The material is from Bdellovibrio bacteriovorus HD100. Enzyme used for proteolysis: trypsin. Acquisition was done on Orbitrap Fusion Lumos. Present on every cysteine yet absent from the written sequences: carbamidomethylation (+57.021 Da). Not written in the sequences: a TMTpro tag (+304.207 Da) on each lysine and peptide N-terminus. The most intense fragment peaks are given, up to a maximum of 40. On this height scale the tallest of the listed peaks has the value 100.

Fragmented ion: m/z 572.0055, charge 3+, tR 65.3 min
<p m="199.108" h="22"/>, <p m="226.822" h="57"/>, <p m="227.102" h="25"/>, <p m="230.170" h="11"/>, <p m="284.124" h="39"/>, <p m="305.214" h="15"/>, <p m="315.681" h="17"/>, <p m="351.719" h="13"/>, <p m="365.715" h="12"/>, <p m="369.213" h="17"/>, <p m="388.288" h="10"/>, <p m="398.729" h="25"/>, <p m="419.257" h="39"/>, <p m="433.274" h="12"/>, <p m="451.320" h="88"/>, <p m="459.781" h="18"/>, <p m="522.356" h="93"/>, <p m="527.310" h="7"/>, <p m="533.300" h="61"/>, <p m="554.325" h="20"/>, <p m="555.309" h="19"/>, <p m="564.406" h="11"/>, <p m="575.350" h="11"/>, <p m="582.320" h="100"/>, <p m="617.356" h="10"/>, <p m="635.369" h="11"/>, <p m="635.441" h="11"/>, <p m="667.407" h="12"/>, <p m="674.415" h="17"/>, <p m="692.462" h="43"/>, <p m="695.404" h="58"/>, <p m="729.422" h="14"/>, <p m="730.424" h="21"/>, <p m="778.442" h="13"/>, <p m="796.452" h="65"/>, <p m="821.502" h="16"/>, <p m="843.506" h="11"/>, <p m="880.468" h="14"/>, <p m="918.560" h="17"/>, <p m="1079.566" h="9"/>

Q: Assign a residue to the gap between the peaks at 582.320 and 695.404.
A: With a residue mass of 113.084, leucine or isoleucine (L/I) matches the gap of 113.084.

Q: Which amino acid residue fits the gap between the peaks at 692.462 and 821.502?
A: The spacing comes out at 129.040. That corresponds to glutamate (E), residue mass 129.043.

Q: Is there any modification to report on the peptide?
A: Nope.

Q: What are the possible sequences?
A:
1) NYITPEGLAK | near certain

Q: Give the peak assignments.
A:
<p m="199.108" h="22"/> [int(TP)], <p m="226.822" h="57"/> [?], <p m="227.102" h="25"/> [int(PE)], <p m="230.170" h="11"/> [?], <p m="284.124" h="39"/> [int(PEG)], <p m="305.214" h="15"/> [tag ion], <p m="315.681" h="17"/> [?], <p m="351.719" h="13"/> [?], <p m="365.715" h="12"/> [?], <p m="369.213" h="17"/> [?], <p m="388.288" h="10"/> [?], <p m="398.729" h="25"/> [?], <p m="419.257" h="39"/> [b1], <p m="433.274" h="12"/> [?], <p m="451.320" h="88"/> [y1], <p m="459.781" h="18"/> [y6 2+], <p m="522.356" h="93"/> [y2], <p m="527.310" h="7"/> [?], <p m="533.300" h="61"/> [?], <p m="554.325" h="20"/> [a2], <p m="555.309" h="19"/> [?], <p m="564.406" h="11"/> [?], <p m="575.350" h="11"/> [?], <p m="582.320" h="100"/> [b2], <p m="617.356" h="10"/> [?], <p m="635.369" h="11"/> [?], <p m="635.441" h="11"/> [y3], <p m="667.407" h="12"/> [a3], <p m="674.415" h="17"/> [?], <p m="692.462" h="43"/> [y4], <p m="695.404" h="58"/> [b3], <p m="729.422" h="14"/> [?], <p m="730.424" h="21"/> [?], <p m="778.442" h="13"/> [b4-H2O], <p m="796.452" h="65"/> [b4], <p m="821.502" h="16"/> [y5], <p m="843.506" h="11"/> [?], <p m="880.468" h="14"/> [?], <p m="918.560" h="17"/> [y6], <p m="1079.566" h="9"/> [b7]

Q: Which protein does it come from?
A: Transcription elongation factor GreB (greB, Q6MNW1), residues 31 to 40.